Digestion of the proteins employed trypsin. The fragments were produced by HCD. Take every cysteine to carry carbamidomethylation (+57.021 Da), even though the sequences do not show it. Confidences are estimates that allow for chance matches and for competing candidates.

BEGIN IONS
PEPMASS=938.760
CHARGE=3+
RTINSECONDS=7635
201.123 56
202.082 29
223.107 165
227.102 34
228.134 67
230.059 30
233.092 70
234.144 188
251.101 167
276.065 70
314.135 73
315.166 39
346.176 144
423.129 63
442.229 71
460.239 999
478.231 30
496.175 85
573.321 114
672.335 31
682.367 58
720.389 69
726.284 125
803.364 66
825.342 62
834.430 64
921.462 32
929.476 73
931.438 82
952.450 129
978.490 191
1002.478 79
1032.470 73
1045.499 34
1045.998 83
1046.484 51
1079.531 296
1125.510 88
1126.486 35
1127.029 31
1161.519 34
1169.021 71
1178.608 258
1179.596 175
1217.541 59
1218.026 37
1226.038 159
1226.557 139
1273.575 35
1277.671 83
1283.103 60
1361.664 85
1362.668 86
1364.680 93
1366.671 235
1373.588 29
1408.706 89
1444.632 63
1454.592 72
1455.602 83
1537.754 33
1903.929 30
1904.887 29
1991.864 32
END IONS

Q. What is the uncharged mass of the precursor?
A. 2813.258 Da [(m/z − 1.00728) × 3].

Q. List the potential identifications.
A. YSINSCSVN(deam)GGHEMVVTGSNFLPESK (99%)

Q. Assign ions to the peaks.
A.
- SI internal, 201.123
- NS internal, 202.082
- a2, 223.107
- PE internal, 227.102
- IN internal, 228.134
- b2-H2O, 233.092
- y2, 234.144
- b2, 251.101
- PES internal, 314.135
- SIN internal, 315.166
- b3-H2O, 346.176
- y4-H2O, 442.229
- y4, 460.239
- b4, 478.231
- y5, 573.321
- y6, 720.389
- y7, 834.430
- y8, 921.462
- y18++, 952.450
- y9, 978.490
- y20++, 1045.499
- y20++ isotope, 1045.998
- y10, 1079.531
- y21++, 1125.510
- y22++, 1169.021
- y11, 1178.608
- b23-H2O++, 1217.541
- b23-NH3++, 1218.026
- y23++, 1226.038
- b23++, 1226.557
- y24-H2O++, 1273.575
- y12, 1277.671
- y13, 1408.706
- y14, 1537.754